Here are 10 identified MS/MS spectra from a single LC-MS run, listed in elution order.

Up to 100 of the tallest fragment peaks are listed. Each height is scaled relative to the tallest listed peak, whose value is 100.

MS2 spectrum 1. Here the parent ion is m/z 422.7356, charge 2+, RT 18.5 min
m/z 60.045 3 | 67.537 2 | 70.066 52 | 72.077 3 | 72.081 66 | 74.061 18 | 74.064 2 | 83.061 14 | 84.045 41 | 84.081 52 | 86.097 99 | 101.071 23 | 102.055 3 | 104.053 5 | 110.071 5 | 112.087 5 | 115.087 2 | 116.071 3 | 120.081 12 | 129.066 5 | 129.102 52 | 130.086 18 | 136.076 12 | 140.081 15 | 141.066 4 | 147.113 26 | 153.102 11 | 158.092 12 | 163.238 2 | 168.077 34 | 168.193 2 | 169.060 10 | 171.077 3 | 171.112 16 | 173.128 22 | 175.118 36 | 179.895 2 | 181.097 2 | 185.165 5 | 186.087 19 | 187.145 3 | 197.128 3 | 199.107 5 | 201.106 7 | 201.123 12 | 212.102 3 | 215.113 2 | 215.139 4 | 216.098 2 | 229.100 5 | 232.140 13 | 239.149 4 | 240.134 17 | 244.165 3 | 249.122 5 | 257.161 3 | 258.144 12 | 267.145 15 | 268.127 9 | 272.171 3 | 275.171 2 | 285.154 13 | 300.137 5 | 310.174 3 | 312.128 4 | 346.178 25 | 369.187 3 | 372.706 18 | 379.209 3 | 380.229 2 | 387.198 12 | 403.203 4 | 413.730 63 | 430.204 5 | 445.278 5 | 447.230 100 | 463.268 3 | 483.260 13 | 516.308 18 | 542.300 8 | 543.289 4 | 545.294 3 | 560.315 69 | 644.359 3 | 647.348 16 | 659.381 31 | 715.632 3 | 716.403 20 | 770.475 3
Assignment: QGVLTNGR
Conf.: confident
Next best: none
Formula: C34H61N13O12
Error: +0.5 ppm
Protein match: 40S ribosomal protein S6 (MEDL_10260, A0A8S3QFE6)
Taxon: Mytilus edulis
Measured neutral mass: 843.457 Da
Order taken from the database: none
Peak identities: 447.230 = y4 | 86.097 = L/I immonium | 560.315 = y5 | 72.081 = V immonium | 413.730 = precursor-H2O++ | 84.045 = Q-NH3 immonium | 175.118 = y1 | 168.077 = b2-H2O | 659.381 = y6 | 346.178 = y3 | 101.071 = a1 | 716.403 = y7 | 186.087 = b2 | 74.061 = T immonium | 267.145 = b3-H2O | 232.140 = y2 | 285.154 = b3 | 158.092 = a2 | 169.060 = b2-NH3 | 268.127 = b3-NH3 | 542.300 = y5-H2O | 112.087 = R-NH3 immonium | 430.204 = y4-NH3 | 543.289 = y5-NH3 | 215.139 = LT internal | 187.145 = LT-CO internal | 257.161 = a3 | 197.128 = LT-H2O internal | 215.113 = y2-NH3 | 380.229 = b4-H2O | 216.098 = TN internal

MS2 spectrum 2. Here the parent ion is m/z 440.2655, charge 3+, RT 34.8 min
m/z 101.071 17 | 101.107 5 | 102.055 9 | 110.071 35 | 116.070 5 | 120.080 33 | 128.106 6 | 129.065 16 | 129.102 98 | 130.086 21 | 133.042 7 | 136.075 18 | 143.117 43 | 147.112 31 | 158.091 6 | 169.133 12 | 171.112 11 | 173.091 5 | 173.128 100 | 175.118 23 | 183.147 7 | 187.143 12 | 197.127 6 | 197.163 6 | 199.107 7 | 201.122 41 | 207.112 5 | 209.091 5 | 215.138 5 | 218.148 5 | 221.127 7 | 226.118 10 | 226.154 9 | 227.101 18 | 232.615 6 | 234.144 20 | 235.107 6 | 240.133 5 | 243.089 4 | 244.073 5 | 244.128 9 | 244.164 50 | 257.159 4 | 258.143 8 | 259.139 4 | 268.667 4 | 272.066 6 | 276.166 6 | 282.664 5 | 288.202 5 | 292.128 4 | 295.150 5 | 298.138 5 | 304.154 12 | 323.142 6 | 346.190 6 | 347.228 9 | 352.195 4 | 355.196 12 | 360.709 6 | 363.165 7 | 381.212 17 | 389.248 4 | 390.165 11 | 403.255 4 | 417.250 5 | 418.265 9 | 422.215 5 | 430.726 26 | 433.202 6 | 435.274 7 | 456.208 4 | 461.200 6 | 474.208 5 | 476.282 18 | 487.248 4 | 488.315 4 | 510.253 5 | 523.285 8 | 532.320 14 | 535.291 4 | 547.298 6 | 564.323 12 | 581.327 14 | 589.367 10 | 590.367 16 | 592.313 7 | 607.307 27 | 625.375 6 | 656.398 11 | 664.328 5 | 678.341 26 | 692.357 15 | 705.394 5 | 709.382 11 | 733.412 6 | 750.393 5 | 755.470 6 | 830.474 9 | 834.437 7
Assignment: KLGAGHVGIIEPK
Conf.: confident
Next best: none
Formula: C60H103N17O16
Error: -1.7 ppm
Protein match: SQOR (MEDL_41489, A0A8S3T3V0)
Taxon: Mytilus edulis
Measured neutral mass: 1317.775 Da
Order taken from the database: K1-H6, I10-E11
Peak identities: 129.102 = y1-H2O | 244.164 = y2 | 110.071 = H immonium | 147.112 = y1 | 130.086 = y1-NH3 | 355.196 = y3-H2O | 564.323 = b6 | 656.398 = y6 | 102.055 = E immonium | 226.154 = y2-H2O | 360.709 = b8++ | 547.298 = b6-NH3 | 101.107 = a1 | 282.664 = b6++ | 417.250 = b9++ | 352.195 = b8-NH3++
Looks chimeric with: SLAPEYAK, 2+, precursor 439.73. Ions: 201.122 = b2 | 218.148 = y2 | 381.212 = y3 | 510.253 = y4 | 607.307 = y5 | 678.341 = y6

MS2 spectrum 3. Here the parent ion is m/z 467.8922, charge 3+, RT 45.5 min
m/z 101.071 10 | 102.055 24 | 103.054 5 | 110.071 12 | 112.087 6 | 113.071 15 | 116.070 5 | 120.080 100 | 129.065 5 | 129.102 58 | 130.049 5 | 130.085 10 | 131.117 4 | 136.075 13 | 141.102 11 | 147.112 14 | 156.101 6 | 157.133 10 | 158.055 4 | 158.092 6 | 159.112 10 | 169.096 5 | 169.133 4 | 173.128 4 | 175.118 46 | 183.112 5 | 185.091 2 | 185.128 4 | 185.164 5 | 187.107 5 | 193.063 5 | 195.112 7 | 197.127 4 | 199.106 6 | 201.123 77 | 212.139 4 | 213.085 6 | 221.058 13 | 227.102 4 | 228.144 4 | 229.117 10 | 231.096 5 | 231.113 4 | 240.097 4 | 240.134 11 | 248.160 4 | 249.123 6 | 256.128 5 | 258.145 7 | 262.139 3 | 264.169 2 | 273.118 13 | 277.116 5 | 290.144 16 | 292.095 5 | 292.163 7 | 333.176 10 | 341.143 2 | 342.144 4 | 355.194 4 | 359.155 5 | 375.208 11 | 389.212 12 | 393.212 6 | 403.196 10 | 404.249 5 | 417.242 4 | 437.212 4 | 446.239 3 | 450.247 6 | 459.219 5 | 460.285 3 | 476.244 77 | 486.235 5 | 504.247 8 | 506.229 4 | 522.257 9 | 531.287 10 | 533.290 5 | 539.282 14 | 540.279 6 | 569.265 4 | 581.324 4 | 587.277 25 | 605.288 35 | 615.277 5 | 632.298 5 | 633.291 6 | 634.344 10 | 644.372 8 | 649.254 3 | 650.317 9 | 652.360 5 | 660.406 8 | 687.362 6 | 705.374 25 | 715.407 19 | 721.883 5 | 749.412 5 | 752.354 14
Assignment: KYTEQFESVDR
Conf.: confident
Next best: none
Formula: C61H92N16O22
Error: -1.7 ppm
Protein match: Eukaryotic translation initiation factor 3 subunit B (MEDL_25390, A0A8S3RQG0)
Taxon: Mytilus edulis
Measured neutral mass: 1400.655 Da
Order taken from the database: K1-Y2
Peak identities: 120.080 = F immonium | 476.244 = y4 | 175.118 = y1 | 605.288 = y5 | 587.277 = y5-H2O | 102.055 = E immonium | 290.144 = y2 | 752.354 = y6 | 273.118 = y2-NH3 | 136.075 = Y immonium | 389.212 = y3 | 101.071 = Q immonium | 522.257 = b4 | 650.317 = b5 | 504.247 = b4-H2O | 292.163 = b2 | 195.112 = y3++ | 633.291 = b5-NH3 | 158.092 = y1-NH3 | 393.212 = b3 | 112.087 = R-NH3 immonium | 359.155 = TEQ internal | 459.219 = y4-NH3 | 632.298 = b5-H2O | 341.143 = TEQ-H2O internal | 264.169 = a2

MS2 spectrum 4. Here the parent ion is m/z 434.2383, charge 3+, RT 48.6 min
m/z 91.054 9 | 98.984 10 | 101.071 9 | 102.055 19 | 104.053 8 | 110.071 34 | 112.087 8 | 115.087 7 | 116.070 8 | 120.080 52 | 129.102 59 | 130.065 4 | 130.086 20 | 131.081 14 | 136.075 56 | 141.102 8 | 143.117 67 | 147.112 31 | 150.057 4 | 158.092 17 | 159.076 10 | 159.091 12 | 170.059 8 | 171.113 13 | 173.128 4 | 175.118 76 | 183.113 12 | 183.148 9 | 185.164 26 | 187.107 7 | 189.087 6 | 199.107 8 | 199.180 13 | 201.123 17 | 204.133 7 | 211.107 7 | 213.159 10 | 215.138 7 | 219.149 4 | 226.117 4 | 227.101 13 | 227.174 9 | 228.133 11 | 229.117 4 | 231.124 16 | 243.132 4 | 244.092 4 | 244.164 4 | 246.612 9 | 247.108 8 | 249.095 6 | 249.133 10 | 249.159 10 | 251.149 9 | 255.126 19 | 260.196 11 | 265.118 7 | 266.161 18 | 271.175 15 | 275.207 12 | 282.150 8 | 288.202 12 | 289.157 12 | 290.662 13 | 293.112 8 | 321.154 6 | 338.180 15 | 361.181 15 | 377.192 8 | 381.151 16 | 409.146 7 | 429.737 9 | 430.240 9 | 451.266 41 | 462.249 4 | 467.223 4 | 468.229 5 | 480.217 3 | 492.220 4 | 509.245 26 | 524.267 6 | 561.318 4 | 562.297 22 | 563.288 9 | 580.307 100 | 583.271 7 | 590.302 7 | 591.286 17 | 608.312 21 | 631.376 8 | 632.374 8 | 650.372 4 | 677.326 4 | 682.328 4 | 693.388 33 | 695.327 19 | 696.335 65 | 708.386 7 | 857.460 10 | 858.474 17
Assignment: KHQDVIEYLR
Conf.: confident
Next best: none
Formula: C58H93N17O17
Error: -0.4 ppm
Measured neutral mass: 1299.693 Da
Order taken from the database: K1-H2, Q3-D4
Peak identities: 580.307 = y4 | 175.118 = y1 | 136.075 = Y immonium | 451.266 = y3 | 110.071 = H immonium | 693.388 = y5 | 509.245 = b4 | 562.297 = y4-H2O | 608.312 = b5 | 255.126 = b4++ | 102.055 = E immonium | 266.161 = b2 | 158.092 = y1-NH3 | 591.286 = b5-NH3 | 381.151 = HQD internal | 271.175 = y2-NH3 | 290.662 = y4++ | 288.202 = y2 | 249.133 = b2-NH3 | 246.612 = b4-NH3++ | 101.071 = Q immonium | 563.288 = y4-NH3 | 112.087 = R-NH3 immonium | 377.192 = b3-NH3 | 590.302 = b5-H2O | 492.220 = b4-NH3 | 480.217 = HQDV internal

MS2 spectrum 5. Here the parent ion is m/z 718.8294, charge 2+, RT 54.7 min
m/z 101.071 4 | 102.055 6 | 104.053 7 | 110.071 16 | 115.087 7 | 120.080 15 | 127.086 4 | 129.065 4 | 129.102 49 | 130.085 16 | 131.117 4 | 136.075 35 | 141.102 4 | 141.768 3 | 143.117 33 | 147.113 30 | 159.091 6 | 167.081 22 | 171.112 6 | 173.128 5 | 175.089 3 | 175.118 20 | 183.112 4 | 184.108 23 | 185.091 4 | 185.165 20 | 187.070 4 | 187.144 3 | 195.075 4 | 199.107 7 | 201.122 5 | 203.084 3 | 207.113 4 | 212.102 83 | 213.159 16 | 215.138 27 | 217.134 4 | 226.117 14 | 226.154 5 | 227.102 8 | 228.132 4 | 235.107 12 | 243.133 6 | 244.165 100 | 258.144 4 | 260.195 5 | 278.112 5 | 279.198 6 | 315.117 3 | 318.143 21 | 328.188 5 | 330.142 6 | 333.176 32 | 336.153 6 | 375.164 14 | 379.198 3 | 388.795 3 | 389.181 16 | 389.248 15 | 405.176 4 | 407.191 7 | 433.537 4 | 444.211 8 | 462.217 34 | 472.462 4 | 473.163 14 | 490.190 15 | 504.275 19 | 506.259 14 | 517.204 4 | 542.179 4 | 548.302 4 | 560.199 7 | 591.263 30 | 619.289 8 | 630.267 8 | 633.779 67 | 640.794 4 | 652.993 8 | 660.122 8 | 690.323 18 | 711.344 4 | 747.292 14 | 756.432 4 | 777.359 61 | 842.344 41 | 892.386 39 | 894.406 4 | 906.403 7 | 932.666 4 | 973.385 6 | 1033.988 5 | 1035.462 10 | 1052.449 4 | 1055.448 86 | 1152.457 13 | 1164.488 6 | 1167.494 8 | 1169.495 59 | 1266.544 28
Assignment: AVPNYDSVEEGEK
Conf.: confident
Next best: none
Formula: C61H93N15O25
Error: -1.7 ppm
Measured neutral mass: 1435.644 Da
Order taken from the database: A1-V2, G11-E12
Peak identities: 1055.448 = y9 | 212.102 = PN internal | 633.779 = y11++ | 777.359 = y7 | 1169.495 = y10 | 129.102 = y1-H2O | 892.386 = y8 | 136.075 = Y immonium | 462.217 = y4 | 143.117 = a2 | 333.176 = y3 | 147.113 = y1 | 591.263 = y5 | 1266.544 = y11 | 184.108 = PN-CO internal | 690.323 = y6 | 130.085 = y1-NH3 | 389.181 = y7++ | 490.190 = PNYD internal | 375.164 = PNY internal | 1152.457 = y10-NH3 | 444.211 = y4-H2O | 171.112 = b2 | 102.055 = E immonium | 278.112 = NY internal | 187.070 = EG internal | 258.144 = y2-H2O

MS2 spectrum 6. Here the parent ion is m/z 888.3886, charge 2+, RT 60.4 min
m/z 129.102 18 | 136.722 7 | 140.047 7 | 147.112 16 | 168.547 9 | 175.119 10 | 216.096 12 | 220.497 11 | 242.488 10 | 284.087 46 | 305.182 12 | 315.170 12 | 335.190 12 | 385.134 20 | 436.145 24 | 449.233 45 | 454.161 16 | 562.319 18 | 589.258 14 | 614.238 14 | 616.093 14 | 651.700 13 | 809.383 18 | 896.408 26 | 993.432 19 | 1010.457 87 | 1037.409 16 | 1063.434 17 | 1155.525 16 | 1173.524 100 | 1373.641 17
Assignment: EGDTSLYNSC(cam)SINTSK
Conf.: confident
Next best: none
Formula: C71H114N20O31S
Error: -3.0 ppm
Protein match: Flavin-containing monooxygenase (MEDL_14074, A0A8S3QUC0)
Taxon: Mytilus edulis
Measured neutral mass: 1774.763 Da
Order taken from the database: E1-T4, S5-L6, C10-S11, T14-S15
Peak identities: 1173.524 = y10 | 1010.457 = y9 | 284.087 = b3-H2O | 449.233 = y4 | 896.408 = y8 | 385.134 = b4-H2O | 993.432 = y9-NH3 | 562.319 = y5 | 129.102 = y1-H2O | 809.383 = y7 | 1373.641 = y12 | 1155.525 = y10-H2O | 147.112 = y1 | 216.096 = NT internal | 335.190 = y3

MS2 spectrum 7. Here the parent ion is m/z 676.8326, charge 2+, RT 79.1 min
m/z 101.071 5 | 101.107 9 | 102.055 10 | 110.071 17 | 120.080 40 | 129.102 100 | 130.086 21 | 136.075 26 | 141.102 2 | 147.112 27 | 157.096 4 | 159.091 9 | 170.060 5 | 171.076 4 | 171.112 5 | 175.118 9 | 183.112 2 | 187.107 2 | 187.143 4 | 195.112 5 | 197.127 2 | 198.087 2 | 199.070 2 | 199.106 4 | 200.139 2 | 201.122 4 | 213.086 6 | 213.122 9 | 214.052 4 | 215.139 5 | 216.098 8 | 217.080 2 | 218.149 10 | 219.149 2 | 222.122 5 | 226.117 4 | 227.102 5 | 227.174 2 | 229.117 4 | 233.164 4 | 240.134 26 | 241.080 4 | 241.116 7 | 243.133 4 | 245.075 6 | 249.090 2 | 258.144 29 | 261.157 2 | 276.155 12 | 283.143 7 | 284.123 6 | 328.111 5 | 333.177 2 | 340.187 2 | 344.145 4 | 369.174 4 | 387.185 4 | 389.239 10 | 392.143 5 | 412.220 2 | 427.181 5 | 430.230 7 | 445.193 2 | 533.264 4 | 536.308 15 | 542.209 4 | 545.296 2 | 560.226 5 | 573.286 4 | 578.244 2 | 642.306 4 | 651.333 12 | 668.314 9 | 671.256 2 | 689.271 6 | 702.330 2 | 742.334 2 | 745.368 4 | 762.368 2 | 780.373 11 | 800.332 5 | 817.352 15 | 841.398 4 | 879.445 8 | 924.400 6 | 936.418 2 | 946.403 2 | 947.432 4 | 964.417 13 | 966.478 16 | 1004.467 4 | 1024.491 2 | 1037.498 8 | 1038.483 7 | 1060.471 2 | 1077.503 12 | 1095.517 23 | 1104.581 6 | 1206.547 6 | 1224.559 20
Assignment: KEESVEDFLEK
Conf.: confident
Next best: none
Formula: C59H93N13O23
Error: -0.1 ppm
Protein match: LRPPRC (MEDL_43262, A0A8S3TFV0)
Taxon: Mytilus edulis
Measured neutral mass: 1351.651 Da
Order taken from the database: none
Peak identities: 129.102 = y1-H2O | 120.080 = F immonium | 258.144 = b2 | 147.112 = y1 | 240.134 = b2-H2O | 1095.517 = y9 | 130.086 = y1-NH3 | 1224.559 = y10 | 966.478 = y8 | 817.352 = b7 | 536.308 = y4 | 964.417 = b8 | 1077.503 = b9 | 276.155 = y2 | 651.333 = y5 | 780.373 = y6 | 102.055 = E immonium | 389.239 = y3 | 668.314 = precursor-NH3++ | 101.107 = a1 | 879.445 = y7 | 241.116 = b2-NH3 | 245.075 = ED internal | 1206.547 = b10 | 800.332 = b7-NH3 | 215.139 = LE-CO internal | 392.143 = EDF internal | 369.174 = b3-H2O | 229.117 = VE internal | 387.185 = b3 | 201.122 = VE-CO internal | 243.133 = LE internal | 344.145 = VED internal | 573.286 = b5 | 233.164 = FL-CO internal | 187.107 = SV internal | 946.403 = b8-H2O | 702.330 = b6 | 199.070 = ES-H2O internal | 1060.471 = b9-NH3 | 261.157 = FL internal | 445.193 = EESV internal | 762.368 = y6-H2O | 217.080 = ES internal

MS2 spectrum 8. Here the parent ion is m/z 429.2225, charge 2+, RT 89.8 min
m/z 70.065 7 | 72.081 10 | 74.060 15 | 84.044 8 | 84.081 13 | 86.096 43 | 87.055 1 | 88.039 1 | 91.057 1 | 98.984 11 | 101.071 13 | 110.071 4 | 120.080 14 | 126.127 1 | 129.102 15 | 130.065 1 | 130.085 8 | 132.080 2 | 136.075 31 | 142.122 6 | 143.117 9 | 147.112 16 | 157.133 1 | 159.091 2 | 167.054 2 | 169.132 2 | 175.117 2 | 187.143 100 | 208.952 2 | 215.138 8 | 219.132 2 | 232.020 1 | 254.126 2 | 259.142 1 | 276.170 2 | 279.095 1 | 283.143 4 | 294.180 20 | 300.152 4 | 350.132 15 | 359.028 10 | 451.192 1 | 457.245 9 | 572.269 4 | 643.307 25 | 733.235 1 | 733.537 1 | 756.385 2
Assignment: TLADYFK
Conf.: confident
Next best: none
Formula: C41H60N8O12
Error: -3.1 ppm
Protein match: RUN and FYVE domain-containing protein 2,Protein RUFY3,RUN and FYVE domain-containing protein 1 (MEDL_25204, A0A8S3RRM0)
Taxon: Mytilus edulis
Measured neutral mass: 856.430 Da
Order taken from the database: none
Peak identities: 187.143 = a2 | 86.096 = L/I immonium | 136.075 = Y immonium | 643.307 = y5 | 294.180 = y2 | 147.112 = y1 | 350.132 = ADY internal | 74.060 = a1 | 129.102 = y1-H2O | 120.080 = F immonium | 84.081 = K-NH3 immonium | 457.245 = y3 | 215.138 = b2 | 130.085 = y1-NH3 | 300.152 = LAD internal | 572.269 = y4 | 756.385 = y6 | 276.170 = y2-H2O | 279.095 = DY internal | 88.039 = D immonium

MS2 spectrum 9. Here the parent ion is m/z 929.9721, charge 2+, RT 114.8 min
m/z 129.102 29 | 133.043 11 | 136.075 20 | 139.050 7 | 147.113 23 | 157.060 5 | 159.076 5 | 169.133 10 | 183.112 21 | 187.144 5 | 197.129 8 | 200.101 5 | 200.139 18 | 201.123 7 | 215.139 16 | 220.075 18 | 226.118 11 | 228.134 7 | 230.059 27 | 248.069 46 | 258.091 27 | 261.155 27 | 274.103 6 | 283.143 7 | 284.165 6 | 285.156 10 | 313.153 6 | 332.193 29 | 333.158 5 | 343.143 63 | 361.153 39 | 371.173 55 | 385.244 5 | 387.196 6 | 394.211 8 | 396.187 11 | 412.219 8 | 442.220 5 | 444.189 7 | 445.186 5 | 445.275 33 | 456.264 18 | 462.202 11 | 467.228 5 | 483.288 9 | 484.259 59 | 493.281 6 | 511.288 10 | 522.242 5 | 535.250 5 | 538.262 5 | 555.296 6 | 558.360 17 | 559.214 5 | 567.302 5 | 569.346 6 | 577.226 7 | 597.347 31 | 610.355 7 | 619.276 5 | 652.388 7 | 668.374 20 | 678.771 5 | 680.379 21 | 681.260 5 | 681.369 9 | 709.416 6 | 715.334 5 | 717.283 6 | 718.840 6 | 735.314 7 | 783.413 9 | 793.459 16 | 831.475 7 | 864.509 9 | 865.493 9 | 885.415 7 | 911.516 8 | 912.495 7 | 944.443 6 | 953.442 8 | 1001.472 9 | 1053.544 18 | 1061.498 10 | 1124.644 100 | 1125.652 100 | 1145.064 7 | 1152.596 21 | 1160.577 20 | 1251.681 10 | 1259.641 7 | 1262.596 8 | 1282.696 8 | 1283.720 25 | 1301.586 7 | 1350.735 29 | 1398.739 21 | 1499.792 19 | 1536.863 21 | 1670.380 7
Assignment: C(cam)SLTDGTPVPC(cam)LLLANK
Conf.: confident
Next best: none
Formula: C79H135N21O26S2
Error: -1.7 ppm
Protein match: Ras-related protein Rab (MEDL_11333, A0A8S3QP68)
Taxon: Mytilus edulis
Measured neutral mass: 1857.930 Da
Order taken from the database: C1-S2, G6-T7, P8-P10, C11-L12
Peak identities: 1125.652 = y10 M+1 | 1124.644 = y10 | 343.143 = b3-H2O | 484.259 = PC(cam)LL internal | 371.173 = PC(cam)L internal | 248.069 = b2 | 361.153 = b3 | 445.275 = y4 | 332.193 = y3 | 129.102 = y1-H2O | 261.155 = y2 | 230.059 = b2-H2O | 147.113 = y1 | 680.379 = PVPC(cam)LL internal | 668.374 = PC(cam)LLLA internal | 220.075 = a2 | 558.360 = y5 | 462.202 = b4 | 133.043 = a1 | 577.226 = b5 | 444.189 = b4-H2O | 831.475 = y7 | 1301.586 = b12 | 717.283 = b7-H2O | 274.103 = TDG internal | 559.214 = b5-H2O | 333.158 = a3

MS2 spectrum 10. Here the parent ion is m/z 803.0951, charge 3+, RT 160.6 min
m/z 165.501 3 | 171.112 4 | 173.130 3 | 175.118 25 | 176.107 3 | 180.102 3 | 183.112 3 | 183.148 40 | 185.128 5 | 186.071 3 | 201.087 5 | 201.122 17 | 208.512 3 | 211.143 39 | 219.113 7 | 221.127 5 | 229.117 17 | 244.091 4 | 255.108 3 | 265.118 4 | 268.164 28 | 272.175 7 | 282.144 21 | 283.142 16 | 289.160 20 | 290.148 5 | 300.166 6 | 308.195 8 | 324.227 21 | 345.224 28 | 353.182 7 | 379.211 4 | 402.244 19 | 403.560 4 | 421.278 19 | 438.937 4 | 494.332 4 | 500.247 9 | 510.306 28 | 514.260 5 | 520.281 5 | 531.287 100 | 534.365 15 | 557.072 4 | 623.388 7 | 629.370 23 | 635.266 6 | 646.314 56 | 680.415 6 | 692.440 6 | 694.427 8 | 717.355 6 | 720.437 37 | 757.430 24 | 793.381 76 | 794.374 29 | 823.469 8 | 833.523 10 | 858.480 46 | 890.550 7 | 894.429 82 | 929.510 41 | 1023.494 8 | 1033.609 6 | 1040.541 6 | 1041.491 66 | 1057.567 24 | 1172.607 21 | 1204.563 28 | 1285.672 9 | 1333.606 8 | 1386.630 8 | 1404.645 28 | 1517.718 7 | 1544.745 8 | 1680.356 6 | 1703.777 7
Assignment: GLPLPILWIAEYFTFDGEGIR
Conf.: confident
Next best: none
Formula: C117H171N25O30
Error: +0.5 ppm
Protein match: Chromo domain-containing protein (MEDL_28068, A0A8S3S538)
Taxon: Mytilus edulis
Measured neutral mass: 2406.263 Da
Order taken from the database: G1-L2, L4-L7, G17-E18, G19-I20
Peak identities: 531.287 = y5 | 894.429 = y8 | 793.381 = y7 | 1041.491 = y9 | 646.314 = y6 | 183.148 = LP-CO internal | 211.143 = LP internal | 720.437 = PLPILW internal | 1204.563 = y10 | 268.164 = b3 | 345.224 = y3 | 510.306 = PILW internal | 1404.645 = y12 | 175.118 = y1 | 324.227 = LPL internal | 421.278 = LPLP internal | 534.365 = PLPIL internal | 500.247 = WIAE internal | 1386.630 = y12-H2O | 1023.494 = y9-H2O | 308.195 = PLP internal | 694.427 = PILWIA internal | 1333.606 = y11 | 1703.777 = y14 | 890.550 = b8 | 623.388 = PILWI internal | 1517.718 = y13 | 185.128 = IA internal | 201.087 = AE internal | 514.260 = y5-NH3 | 244.091 = GEG internal | 171.112 = b2
Looks chimeric with: EVAAFAQFGSDLDQATQNLLNR, 3+, precursor 803.40. Ions: 229.117 = b2 | 289.160 = y2 | 402.244 = y3 | 629.370 = y5 | 717.355 = b7 | 757.430 = y6 | 858.480 = y7 | 929.510 = y8 | 1057.567 = y9

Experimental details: Taxonomy: Mytilus edulis. Protein cleavage by trypsin. Which instrument? Q Exactive.